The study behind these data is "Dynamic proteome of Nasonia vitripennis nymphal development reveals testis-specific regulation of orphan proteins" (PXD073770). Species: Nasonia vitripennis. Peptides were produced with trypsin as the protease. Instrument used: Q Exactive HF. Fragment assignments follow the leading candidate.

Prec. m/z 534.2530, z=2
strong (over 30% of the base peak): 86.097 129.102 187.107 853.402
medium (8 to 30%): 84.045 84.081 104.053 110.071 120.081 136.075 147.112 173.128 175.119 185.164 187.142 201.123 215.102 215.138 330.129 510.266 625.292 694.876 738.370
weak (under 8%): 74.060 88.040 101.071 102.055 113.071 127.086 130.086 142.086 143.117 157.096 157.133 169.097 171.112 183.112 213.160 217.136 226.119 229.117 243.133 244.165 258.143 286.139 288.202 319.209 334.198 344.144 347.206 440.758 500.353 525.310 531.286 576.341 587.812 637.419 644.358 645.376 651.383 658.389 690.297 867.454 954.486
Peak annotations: [(187.11, "a2+"), (86.10, "immonium L/I"), (853.40, "y7+"), (215.10, "b2+"), (201.12, "internal DL-CO"), (625.29, "y5+"), (136.08, "immonium Y"), (175.12, "y1+"), (510.27, "y4+"), (330.13, "b3+"), (738.37, "y6+"), (74.06, "immonium T"), (229.12, "internal DL"), (88.04, "a1+"), (347.21, "y3+"), (344.14, "internal DLD")]
Proposed peptide: DVDLDYATR
Probability: 99%
Modifications: none | Error: -1.6 ppm | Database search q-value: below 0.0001 | Neutral mass: 1066.491 Da | Residues whose order the peaks leave open: D1-V2, A7-T8